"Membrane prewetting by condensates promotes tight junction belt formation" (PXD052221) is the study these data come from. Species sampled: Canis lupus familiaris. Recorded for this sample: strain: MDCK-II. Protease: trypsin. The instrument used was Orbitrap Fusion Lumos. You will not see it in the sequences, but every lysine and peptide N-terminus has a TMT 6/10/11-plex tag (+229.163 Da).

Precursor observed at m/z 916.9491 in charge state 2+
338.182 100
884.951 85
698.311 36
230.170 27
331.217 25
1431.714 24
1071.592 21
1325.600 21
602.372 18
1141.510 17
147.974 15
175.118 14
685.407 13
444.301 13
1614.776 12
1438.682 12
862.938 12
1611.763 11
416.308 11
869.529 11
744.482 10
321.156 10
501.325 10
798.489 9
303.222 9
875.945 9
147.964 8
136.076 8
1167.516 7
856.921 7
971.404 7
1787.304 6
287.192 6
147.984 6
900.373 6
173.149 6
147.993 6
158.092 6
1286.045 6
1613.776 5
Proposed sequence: TLGTM[Oxidation]IASDTSGDYR
Confidence in the match: high
Formula: C73[13C]4H126N19[15N]O29S
Mass error: +0.6 ppm
Intensity explained: 77%
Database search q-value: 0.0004
Observed mass: 1831.884 Da
Order not shown by the fragments: M5-I6, S8-D9, T10-D13
Assigned peaks: 175.118 [y1], 338.182 [y2], 698.311 [y6], 900.373 [y8], 971.404 [y9], 331.217 [b1], 444.301 [b2], 501.325 [b3], 602.372 [b4], 158.092 [y1-NH3], 321.156 [y2-NH3], 1325.600 [y13-CH4SO], 1438.682 [y14-CH4SO], 685.407 [b5-CH4SO], 798.489 [b6-CH4SO], 869.529 [b7-CH4SO], 1071.592 [b9-CH4SO], 1431.714 [b13-CH4SO], 303.222 [a1], 416.308 [a2], 884.951 [parent-CH4SO^2+], 136.076 [imm. Y], 230.170 [tag ion]